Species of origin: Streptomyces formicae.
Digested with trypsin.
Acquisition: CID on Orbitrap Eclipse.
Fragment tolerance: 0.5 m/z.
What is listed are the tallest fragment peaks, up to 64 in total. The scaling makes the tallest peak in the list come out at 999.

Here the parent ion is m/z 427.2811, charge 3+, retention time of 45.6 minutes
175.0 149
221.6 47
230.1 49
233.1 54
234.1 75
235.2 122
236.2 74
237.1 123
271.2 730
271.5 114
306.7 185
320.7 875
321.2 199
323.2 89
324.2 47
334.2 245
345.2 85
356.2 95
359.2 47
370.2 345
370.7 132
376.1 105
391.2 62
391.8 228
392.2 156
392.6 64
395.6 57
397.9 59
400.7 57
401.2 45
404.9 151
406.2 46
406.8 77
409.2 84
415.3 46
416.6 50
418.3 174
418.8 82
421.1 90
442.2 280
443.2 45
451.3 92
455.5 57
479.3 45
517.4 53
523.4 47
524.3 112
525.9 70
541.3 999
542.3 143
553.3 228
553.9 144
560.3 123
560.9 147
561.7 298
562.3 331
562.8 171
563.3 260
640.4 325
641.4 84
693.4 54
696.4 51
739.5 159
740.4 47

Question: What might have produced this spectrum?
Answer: (+304.21)-HVVVPLRR
Posterior probability: 99%

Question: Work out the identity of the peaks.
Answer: {"y4+ or b2+": 541.3, "y5++ or b3++": 320.7, "y4++ or b2++": 271.2, "y6++ or b4++": 370.2, "y5+ or b3+": 640.4, "b1+": 442.2, "b7++": 553.3, "y6+ or b4+": 739.5, "y1+": 175.0, "y4-NH3+ or b2-NH3+": 524.3, "b5++": 418.8, "b1++": 221.6, "b1+ isotope": 443.2}

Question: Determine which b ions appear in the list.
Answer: b1, b5 and b7.

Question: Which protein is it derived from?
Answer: NAD(P)/FAD-dependent oxidoreductase (J4032_35095, A0ABY3WTM9), residues 78 to 85; number of other genes with the same peptide: 3.

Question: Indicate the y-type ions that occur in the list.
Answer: y1.